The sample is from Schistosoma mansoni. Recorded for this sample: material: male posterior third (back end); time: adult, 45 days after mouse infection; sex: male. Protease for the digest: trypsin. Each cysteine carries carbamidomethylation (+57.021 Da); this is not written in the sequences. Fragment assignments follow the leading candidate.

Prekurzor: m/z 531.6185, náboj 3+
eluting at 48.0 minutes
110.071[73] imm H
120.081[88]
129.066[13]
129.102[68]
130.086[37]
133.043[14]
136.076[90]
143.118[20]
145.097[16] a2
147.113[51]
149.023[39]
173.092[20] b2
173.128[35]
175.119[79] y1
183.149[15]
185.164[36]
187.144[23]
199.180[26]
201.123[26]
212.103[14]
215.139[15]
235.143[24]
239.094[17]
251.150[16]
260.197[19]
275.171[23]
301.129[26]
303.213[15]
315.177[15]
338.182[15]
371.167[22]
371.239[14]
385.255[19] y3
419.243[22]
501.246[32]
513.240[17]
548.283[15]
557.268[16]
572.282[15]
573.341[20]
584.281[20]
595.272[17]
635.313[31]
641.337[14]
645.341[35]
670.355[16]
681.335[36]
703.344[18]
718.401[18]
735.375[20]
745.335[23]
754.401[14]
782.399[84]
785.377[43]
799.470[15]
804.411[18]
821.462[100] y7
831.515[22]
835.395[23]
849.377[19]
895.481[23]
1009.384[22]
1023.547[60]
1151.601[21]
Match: ATTAAENLPTTHPIR
Estimated confidence: 90%
Matched intensity: 16%
Observed mass: 1591.834 Da
Order not shown by the fragments: A1-T2, T3-L8, P9-H12, P13-I14